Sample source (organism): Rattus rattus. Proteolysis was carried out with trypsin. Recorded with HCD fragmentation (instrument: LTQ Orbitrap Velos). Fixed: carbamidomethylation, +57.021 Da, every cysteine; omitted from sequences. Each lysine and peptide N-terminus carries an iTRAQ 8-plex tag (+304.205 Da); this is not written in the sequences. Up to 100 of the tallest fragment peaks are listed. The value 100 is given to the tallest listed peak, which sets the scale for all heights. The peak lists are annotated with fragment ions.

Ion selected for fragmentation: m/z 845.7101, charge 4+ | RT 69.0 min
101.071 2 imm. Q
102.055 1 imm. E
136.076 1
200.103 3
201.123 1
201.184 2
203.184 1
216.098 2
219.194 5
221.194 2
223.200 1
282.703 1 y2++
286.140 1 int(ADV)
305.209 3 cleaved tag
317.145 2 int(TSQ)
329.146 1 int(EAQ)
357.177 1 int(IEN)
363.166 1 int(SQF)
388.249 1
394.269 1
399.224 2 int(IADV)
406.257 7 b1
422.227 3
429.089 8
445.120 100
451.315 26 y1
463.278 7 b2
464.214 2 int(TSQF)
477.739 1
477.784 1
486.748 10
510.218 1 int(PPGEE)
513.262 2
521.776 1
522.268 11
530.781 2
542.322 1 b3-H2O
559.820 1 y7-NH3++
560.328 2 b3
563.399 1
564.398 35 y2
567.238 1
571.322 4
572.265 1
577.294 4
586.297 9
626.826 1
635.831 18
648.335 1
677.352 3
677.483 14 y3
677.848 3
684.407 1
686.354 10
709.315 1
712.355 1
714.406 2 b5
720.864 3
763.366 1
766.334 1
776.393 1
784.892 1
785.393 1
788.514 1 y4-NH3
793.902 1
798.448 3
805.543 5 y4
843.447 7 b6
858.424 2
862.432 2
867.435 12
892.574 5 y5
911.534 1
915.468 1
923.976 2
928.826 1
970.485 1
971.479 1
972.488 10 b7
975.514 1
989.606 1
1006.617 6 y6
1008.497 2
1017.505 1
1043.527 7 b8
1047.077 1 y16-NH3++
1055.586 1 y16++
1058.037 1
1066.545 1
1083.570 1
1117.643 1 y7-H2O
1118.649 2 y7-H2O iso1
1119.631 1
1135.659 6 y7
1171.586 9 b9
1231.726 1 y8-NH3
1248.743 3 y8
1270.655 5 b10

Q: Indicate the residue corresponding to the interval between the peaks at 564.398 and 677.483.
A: The difference is 113.085, which corresponds to leucine or isoleucine (L/I), residue mass 113.084.

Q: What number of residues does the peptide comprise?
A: 26 residues in total.

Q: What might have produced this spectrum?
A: TGPPGEEAQVTSQFIADVIENSQIIK
ID confidence: confident, 99%

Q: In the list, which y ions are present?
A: y1, y2, y3, y4, y5, y6, y7, y8 and y16.